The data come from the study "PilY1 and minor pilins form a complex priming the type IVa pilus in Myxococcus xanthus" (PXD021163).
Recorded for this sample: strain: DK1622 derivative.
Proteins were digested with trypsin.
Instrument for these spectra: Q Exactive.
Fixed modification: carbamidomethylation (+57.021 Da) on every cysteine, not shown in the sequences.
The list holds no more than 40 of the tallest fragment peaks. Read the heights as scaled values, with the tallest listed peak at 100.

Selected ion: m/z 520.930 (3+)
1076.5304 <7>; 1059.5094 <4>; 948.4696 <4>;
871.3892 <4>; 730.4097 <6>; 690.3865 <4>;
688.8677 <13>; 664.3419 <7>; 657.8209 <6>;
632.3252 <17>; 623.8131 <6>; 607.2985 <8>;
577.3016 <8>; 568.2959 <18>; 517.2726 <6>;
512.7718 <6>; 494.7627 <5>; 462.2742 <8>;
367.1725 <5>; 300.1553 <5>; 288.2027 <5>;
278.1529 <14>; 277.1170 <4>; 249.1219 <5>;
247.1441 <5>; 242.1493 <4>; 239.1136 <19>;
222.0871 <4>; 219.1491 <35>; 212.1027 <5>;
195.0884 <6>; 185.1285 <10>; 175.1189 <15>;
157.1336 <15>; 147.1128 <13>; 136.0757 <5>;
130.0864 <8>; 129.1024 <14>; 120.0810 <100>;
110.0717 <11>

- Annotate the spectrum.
  147.1128 (y1 +K), 278.1529 (y2 +M), 462.2742 (y4 +AL), 577.3016 (y5 +D), 690.3865 (y6 +L), 948.4696 (y8 +EE), 1076.5304 (y9 +Q), 607.2985 (y10²⁺ +H), 657.8209 (y11²⁺ +T), 247.1441 (b2 +FV), 871.3892 (b7), 129.1024 (y1-H2O), 130.0864 (y1-NH3), 1059.5094 (y9-NH3), 219.1491 (a2), 157.1336 (internal AL-CO), 185.1285 (internal AL), 239.1136 (internal TH), 300.1553 (internal LDA), 367.1725 (internal THQ), 110.0717 (imm(H)), 120.0810 (imm(F))

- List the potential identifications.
  FVTHQEELDALMK
Assignment confidence: 0.99

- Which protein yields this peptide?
  Multidrug ABC transporter ATP-binding protein (A0A1P8VQ76), residues 252 to 264; number of other genes with the same peptide: 1.

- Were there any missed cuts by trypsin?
  No site was missed.

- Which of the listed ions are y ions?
  y1, y2, y4, y5, y6, y8, y9, y10 and y11.

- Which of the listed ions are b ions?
  b2 and b7.